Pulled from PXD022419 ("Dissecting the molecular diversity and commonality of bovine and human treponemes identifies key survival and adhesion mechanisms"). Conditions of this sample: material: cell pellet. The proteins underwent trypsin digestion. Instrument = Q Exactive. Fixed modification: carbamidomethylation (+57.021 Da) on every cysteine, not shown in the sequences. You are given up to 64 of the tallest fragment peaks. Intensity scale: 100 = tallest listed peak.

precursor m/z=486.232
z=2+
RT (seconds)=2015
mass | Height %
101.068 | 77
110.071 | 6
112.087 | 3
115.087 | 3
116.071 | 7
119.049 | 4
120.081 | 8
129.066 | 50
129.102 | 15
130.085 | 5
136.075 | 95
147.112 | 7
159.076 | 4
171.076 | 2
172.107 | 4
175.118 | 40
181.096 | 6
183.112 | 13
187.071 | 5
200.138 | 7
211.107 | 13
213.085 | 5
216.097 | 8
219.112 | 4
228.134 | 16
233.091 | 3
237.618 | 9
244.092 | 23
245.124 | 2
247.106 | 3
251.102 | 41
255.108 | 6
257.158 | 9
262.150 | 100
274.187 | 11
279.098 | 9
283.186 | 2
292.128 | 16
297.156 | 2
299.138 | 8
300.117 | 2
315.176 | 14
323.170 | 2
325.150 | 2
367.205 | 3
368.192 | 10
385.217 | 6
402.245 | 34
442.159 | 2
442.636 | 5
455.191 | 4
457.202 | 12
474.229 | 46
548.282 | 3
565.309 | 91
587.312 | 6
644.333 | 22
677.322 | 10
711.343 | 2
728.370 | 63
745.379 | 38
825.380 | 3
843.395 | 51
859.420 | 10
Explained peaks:
| m/z | ion |
|---|---|
| 175.118 | y1 |
| 274.187 | y2 |
| 402.245 | y3 |
| 565.309 | y4 |
| 728.370 | y5 |
| 843.395 | y6 |
| 129.066 | b2 |
| 244.092 | b3 |
| 257.158 | y2-NH3 |
| 385.217 | y3-NH3 |
| 548.282 | y4-NH3 |
| 711.343 | y5-NH3 |
| 825.380 | y6-H2O |
| 216.097 | a3 |
| 159.076 | internal AD-CO |
| 187.071 | internal AD |
| 251.102 | internal DY-CO |
| 279.098 | internal DY |
| 292.128 | internal YQ |
| 442.159 | internal DYY |
| 455.191 | internal YYQ |
| 112.087 | imm R-NH3 |
| 136.075 | imm Y |
Possible peptides:
1. GADYYQVR [near certain]
Chemical formula: C43H62N12O14
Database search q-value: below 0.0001
Source protein: FecR protein domain-containing protein (HMPREF9195_01861, A0AA87TEE5)
Residues: 626-633
Measured neutral mass: 970.449 Da
Probably co-isolated: LNTGIPDSR [z=2] - b2 228.134, y2 262.150, y4 474.229, y5 587.312, y6 644.333, y7 745.379, y8 859.420